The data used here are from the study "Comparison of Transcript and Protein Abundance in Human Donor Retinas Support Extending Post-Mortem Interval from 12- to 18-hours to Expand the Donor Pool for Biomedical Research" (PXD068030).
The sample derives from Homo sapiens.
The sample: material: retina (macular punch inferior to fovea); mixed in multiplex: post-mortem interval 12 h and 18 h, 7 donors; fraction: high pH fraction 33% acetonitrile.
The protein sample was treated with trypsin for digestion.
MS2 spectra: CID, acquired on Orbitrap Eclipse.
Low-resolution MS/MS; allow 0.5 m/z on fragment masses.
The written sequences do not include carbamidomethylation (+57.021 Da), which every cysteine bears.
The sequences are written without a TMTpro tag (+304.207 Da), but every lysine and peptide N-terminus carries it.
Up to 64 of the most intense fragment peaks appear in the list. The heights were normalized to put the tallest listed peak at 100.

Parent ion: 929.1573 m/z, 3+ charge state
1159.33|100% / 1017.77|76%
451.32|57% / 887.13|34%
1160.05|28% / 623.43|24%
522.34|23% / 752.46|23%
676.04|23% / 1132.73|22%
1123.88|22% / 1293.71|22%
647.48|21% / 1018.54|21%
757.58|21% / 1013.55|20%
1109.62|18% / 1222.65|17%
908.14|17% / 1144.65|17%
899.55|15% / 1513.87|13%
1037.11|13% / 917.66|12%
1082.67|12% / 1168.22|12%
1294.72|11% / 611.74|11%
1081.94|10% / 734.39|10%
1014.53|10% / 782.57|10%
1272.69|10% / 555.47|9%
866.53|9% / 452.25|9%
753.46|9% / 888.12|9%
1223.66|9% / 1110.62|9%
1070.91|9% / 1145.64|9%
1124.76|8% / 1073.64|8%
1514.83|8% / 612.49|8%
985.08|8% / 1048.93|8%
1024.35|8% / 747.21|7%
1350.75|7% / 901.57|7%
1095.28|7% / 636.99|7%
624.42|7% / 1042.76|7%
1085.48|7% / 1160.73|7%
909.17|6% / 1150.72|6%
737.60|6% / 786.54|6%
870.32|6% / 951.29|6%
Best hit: VLGYEGWLAGYQMNFETAK
Est. probability: 99%
Other contenders: none
Formula: C117[13C]14H195N25[15N]4O35S | Error: +2.1 ppm | Bond coverage: 14 of 18 | Protein match: Non-selective voltage-gated ion channel VDAC1 (VDAC1, P21796) | Protein positions: 143-161 | Organism: Homo sapiens | Measured neutral mass: 2784.450 Da | Stretches of unproven order: V1-Y4, G6-W7
Fragment matches:
| m/z | ion |
|---|---|
| 451.32 | y1 |
| 522.34 | y2 |
| 623.43 | y3 |
| 752.46 | y4 |
| 899.55 | y5 |
| 1013.55 | y6 |
| 1144.65 | y7 |
| 1272.69 | y8 |
| 636.99 | y8++ |
| 747.21 | y10++ |
| 782.57 | y11++ |
| 737.60 | b4 |
| 866.53 | b5 |
| 1109.62 | b7 |
| 555.47 | b7++ |
| 1222.65 | b8 |
| 1293.71 | b9 |
| 647.48 | b9++ |
| 1350.75 | b10 |
| 676.04 | b10++ |
| 1513.87 | b11 |
| 757.58 | b11++ |
| 887.13 | b13++ |
| 1017.77 | b15++ |
| 1081.94 | b16++ |
| 1132.73 | b17++ |
| 1168.22 | b18++ |
| 734.39 | y4-H2O |
| 1159.33 | b18-H2O++ |
| 452.25 | y1 iso1 |
| 624.42 | y3 iso1 |
| 753.46 | y4 iso1 |
| 1014.53 | y6 iso1 |
| 1110.62 | b7 iso1 |
| 1145.64 | y7 iso1 |
| 1223.66 | b8 iso1 |
| 1294.72 | b9 iso1 |
| 1514.83 | b11 iso1 |